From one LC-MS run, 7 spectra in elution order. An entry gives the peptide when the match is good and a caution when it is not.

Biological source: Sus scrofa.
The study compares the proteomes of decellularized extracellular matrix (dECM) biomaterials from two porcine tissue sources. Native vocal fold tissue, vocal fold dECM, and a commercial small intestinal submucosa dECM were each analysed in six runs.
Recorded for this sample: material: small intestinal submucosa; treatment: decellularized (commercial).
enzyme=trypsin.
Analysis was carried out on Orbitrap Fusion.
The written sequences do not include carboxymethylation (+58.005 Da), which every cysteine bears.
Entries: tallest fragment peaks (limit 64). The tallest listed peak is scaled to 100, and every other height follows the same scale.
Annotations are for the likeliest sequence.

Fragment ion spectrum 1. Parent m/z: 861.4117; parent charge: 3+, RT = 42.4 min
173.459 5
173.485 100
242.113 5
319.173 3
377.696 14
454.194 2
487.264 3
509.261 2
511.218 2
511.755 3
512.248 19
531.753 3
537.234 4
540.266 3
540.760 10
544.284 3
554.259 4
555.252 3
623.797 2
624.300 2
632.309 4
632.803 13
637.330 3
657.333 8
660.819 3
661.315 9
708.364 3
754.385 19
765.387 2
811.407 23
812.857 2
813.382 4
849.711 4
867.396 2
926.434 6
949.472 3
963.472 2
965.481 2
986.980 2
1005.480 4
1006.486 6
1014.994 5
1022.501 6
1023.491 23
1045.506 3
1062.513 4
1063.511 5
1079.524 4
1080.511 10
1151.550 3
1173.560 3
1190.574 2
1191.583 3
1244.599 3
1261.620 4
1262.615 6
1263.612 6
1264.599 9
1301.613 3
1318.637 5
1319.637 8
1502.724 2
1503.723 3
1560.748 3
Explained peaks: 242.11 -> a3, 926.43 -> b11, 949.47 -> y21++, 1005.48 -> b12-H2O, 1023.49 -> b12, 1062.51 -> b13-H2O, 1063.51 -> y24-NH3++, 1080.51 -> b13
Peptide: GDPGISGTP(+15.99)GAPGLP(+15.99)GPKGSVGGM(+15.99)GLP(+15.99)GM, 15% or GDPGISGTP(+15.99)GAPGLP(+15.99)GP(+15.99)KGSVGGMGLP(+15.99)GM, 10% or GDPGISGTP(+15.99)GAP(+15.99)GLP(+15.99)GPKGSVGGMGLP(+15.99)GM, 5%
Positional isomers that this scan does not fully resolve.

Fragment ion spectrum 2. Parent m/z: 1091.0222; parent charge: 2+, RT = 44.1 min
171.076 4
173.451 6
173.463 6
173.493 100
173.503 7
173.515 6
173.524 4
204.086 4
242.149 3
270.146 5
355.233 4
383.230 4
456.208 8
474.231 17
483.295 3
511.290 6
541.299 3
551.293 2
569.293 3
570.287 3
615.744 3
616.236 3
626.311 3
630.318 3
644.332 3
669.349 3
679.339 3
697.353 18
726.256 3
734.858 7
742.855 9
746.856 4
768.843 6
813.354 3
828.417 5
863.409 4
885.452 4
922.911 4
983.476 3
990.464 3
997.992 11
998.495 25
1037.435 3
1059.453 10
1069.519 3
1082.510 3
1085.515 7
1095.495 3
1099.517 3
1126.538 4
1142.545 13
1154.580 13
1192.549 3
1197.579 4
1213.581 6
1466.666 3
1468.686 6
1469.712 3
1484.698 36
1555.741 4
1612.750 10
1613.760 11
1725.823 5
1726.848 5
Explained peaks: 242.15 -> int LGA, 270.15 -> int P(+15.99)GV, 383.23 -> int P(+15.99)GVL, 456.21 -> b5, 474.23 -> y4, 511.29 -> int P(+15.99)GVLGA, 541.30 -> a6, 551.29 -> b6-H2O, 569.29 -> b6, 570.29 -> y5-NH3, 626.31 -> b7, 644.33 -> y6, 679.34 -> b8-H2O, 697.35 -> b8, 742.86 -> y16++, 828.42 -> y8, 863.41 -> y19++, 885.45 -> y9, 997.99 -> y22++, 998.50 -> y22++ iso1, 1082.51 -> p-NH3++, 1085.52 -> y11, 1142.55 -> y12, 1213.58 -> y13, 1466.67 -> y16-H2O, 1484.70 -> y16, 1555.74 -> y17, 1612.75 -> y18, 1613.76 -> y18 iso1, 1725.82 -> y19
Peptide: GEP(+15.99)GVLGAP(+15.99)GTAGP(+15.99)SGPSGLP(+15.99)GER, 70%

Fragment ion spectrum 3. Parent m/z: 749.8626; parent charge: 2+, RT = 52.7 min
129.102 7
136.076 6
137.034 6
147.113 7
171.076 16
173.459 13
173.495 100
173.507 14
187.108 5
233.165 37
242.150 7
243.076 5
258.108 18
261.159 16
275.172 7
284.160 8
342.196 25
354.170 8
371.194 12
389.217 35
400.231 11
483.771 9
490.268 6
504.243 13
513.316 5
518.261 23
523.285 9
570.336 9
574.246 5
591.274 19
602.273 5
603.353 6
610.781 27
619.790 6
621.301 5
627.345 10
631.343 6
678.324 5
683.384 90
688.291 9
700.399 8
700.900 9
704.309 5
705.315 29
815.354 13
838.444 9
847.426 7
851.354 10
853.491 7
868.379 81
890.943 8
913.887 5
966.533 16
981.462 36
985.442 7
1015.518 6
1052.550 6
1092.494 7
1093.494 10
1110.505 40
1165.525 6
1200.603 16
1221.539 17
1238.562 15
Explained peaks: 129.10 -> y1-H2O, 136.08 -> imm Y, 147.11 -> y1, 233.17 -> a2, 242.15 -> int LQ, 258.11 -> int QE, 261.16 -> b2, 275.17 -> y2, 371.19 -> int LQE, 389.22 -> b3, 490.27 -> a4, 504.24 -> y4, 518.26 -> b4, 574.25 -> y5-NH3, 591.27 -> y5, 603.35 -> a5, 610.78 -> y10-H2O++, 619.79 -> y10++, 631.34 -> b5, 688.29 -> y6-NH3, 705.32 -> y6, 851.35 -> y7-NH3, 868.38 -> y7, 981.46 -> y8, 1092.49 -> b9-NH3, 1110.51 -> y9, 1221.54 -> y10-NH3, 1238.56 -> y10
Peptide: FLQEIYNSNN(+0.98)QK, 65% or FLQEIYNSN(+0.98)NQK, 30%
Positional isomers that this scan does not fully resolve.
Protein's organism: Sus scrofa

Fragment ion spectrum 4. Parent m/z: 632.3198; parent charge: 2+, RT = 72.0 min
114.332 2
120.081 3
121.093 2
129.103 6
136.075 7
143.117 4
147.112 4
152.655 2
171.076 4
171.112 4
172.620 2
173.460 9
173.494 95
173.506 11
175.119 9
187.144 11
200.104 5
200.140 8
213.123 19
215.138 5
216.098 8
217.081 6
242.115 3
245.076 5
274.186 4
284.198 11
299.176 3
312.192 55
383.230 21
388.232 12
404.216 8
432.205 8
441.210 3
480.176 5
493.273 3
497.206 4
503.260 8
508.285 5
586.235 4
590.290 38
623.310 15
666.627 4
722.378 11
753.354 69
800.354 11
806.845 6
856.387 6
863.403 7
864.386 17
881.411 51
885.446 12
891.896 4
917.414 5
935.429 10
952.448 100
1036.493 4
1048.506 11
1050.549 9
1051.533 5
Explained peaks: 136.08 -> imm Y, 143.12 -> int AV-CO, 171.11 -> int AV, 175.12 -> y1, 200.10 -> int AQ, 213.12 -> b2, 274.19 -> y2, 284.20 -> a3, 312.19 -> b3, 383.23 -> b4, 388.23 -> y3, 432.21 -> y7-H2O++, 441.21 -> y7++, 480.18 -> int YSDN, 493.27 -> b5-H2O, 503.26 -> y4, 590.29 -> y5, 623.31 -> p-H2O++, 753.35 -> y6, 863.40 -> y7-H2O, 864.39 -> y7-NH3, 881.41 -> y7, 935.43 -> y8-NH3, 952.45 -> y8, 1051.53 -> y9
Peptide: (+27.99)-IAVAQYSDNVR, 90%
PTMs: formylation on the N-terminus | Monoisotopic mass: 1262.6255 Da | Precursor mass error: -0.4 ppm | Bond coverage: 9 of 10 | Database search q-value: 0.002

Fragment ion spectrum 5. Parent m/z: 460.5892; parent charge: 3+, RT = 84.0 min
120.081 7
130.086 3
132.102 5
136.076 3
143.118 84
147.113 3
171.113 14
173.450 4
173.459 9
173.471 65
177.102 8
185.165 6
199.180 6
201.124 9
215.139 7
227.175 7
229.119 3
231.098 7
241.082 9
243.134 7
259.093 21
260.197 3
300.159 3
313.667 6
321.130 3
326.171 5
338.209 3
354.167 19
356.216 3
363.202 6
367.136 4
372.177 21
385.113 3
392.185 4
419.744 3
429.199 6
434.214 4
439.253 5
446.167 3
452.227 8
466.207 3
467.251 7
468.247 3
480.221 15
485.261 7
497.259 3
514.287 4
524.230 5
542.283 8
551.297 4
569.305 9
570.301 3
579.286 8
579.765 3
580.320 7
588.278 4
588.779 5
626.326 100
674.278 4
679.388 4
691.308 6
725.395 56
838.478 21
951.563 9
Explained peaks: 130.09 -> y1-NH3, 143.12 -> a2, 147.11 -> y1, 171.11 -> b2, 199.18 -> int LL-CO, 215.14 -> int LE-CO, 227.18 -> int LL, 231.10 -> int EE-CO, 241.08 -> int EE-H2O, 243.13 -> int LE, 259.09 -> int EE, 260.20 -> y2, 300.16 -> b3, 313.67 -> y6++, 338.21 -> int ELL-H2O, 354.17 -> int LEE-H2O, 356.22 -> int ELL, 363.20 -> y7++, 367.14 -> int GGS(+27.99)H, 372.18 -> int LEE, 419.74 -> y8++, 429.20 -> b4, 485.26 -> int LEEL, 514.29 -> a5, 542.28 -> b5, 551.30 -> y5-H2O, 569.31 -> y5, 626.33 -> y6, 725.40 -> y7, 838.48 -> y8, 951.56 -> y9
Peptide: GLEELLVGGS(+27.99)HLK, 85%
PTMs: formylation on S10 | Monoisotopic mass: 1378.7456 Da | Precursor mass error: +0.1 ppm | Bond coverage: 9 of 12 | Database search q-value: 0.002

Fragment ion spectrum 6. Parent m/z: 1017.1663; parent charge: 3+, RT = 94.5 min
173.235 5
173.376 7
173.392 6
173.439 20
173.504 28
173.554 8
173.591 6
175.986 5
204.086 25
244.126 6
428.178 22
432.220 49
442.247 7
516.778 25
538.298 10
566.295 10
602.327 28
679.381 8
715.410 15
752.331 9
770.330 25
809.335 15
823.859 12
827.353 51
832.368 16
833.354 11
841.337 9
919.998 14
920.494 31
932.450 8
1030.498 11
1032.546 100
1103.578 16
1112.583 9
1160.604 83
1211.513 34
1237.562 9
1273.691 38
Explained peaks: 428.18 -> b5, 432.22 -> y4, 516.78 -> y10++, 566.30 -> int P(+15.99)GPQGI, 602.33 -> y6, 715.41 -> y7, 770.33 -> b9, 809.34 -> b10-H2O, 827.35 -> b10, 920.00 -> y19++, 920.49 -> y19++ iso1, 1032.55 -> y10, 1103.58 -> y11, 1160.60 -> y12, 1211.51 -> b14, 1273.69 -> y13
Peptide: GPSGEP(+15.99)GTAGP(+15.99)P(+15.99)GTP(+15.99)GPQGILGAP(+15.99)GFLGLP(+15.99)GSR, 35%

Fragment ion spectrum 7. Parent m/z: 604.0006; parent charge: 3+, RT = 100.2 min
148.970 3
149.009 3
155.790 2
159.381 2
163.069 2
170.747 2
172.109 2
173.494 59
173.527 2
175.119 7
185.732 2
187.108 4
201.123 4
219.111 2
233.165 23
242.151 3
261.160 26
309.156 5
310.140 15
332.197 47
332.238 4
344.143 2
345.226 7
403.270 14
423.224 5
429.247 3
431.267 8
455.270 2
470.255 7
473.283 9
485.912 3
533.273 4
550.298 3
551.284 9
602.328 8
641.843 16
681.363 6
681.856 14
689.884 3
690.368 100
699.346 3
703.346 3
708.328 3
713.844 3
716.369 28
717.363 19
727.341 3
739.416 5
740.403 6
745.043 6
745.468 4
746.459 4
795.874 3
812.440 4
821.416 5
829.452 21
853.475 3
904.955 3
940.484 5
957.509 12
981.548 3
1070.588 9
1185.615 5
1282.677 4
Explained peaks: 175.12 -> y1, 219.11 -> int FA, 233.17 -> a2, 242.15 -> int LQ, 261.16 -> b2, 310.14 -> int PPN(+0.98), 332.20 -> b3, 345.23 -> y3, 403.27 -> a4, 423.22 -> int PPN(+0.98)L, 431.27 -> b4, 455.27 -> y4-H2O, 470.26 -> y8-H2O++, 473.28 -> y4, 551.28 -> int PPN(+0.98)LQ, 602.33 -> y5, 641.84 -> y11++, 681.36 -> y12-H2O++, 681.86 -> y12-NH3++, 690.37 -> y12++, 699.35 -> y6-NH3, 716.37 -> y6, 740.40 -> b7, 829.45 -> y7, 853.48 -> b8, 940.48 -> y8-NH3, 957.51 -> y8, 981.55 -> b9, 1070.59 -> y9, 1185.62 -> y10, 1282.68 -> y11
Peptide: LFAVPPN(+0.98)LQLNEQGLR, 98%
PTMs: deamidation on N7 | Monoisotopic mass: 1808.9785 Da | Precursor mass error: +0.8 ppm | Bond coverage: 13 of 15 | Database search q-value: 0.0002